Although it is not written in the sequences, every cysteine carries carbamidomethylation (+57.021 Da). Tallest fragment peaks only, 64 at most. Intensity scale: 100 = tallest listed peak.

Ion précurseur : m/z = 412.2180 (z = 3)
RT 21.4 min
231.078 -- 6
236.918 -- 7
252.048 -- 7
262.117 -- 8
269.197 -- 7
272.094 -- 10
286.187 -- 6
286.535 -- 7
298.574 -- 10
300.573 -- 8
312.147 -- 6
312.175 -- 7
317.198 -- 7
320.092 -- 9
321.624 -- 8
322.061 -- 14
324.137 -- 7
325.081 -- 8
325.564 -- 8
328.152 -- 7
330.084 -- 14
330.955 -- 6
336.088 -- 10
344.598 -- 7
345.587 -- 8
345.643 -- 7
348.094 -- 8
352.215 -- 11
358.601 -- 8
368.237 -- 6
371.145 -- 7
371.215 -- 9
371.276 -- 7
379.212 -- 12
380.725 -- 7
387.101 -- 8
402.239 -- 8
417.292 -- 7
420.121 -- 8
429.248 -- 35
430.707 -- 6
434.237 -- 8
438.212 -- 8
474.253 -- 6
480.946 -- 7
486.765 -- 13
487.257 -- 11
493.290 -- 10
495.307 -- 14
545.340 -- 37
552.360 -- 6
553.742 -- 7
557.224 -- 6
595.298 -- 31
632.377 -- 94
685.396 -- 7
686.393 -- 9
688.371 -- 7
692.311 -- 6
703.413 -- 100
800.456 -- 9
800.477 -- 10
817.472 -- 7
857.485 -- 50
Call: VYDGPASELKR
ID confidence: 99%
Mods: none
Chemical formula: C54H87N15O18
Theoretical neutral mass: 1233.6354 Da
Mass error: -2.6 ppm
Bonds covered: 6 of 10
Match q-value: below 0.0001
Organism: Caulobacter vibrioides
Stretches of unproven order: V1-Y2, E8-R11
Fragment ions: y4 = 545.34 | y5 = 632.38 | y6 = 703.41 | y6²⁺ = 352.22 | y7 = 800.46 | y8 = 857.49 | y8²⁺ = 429.25 | y9²⁺ = 486.77 | y2-NH3 = 286.19 | y6-H2O = 685.40 | y6-NH3 = 686.39

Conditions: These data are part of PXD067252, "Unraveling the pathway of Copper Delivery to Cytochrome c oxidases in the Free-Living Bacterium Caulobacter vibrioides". Taxon: Caulobacter vibrioides NA1000. The proteins were cleaved with trypsin. Spectra from timsTOF Pro.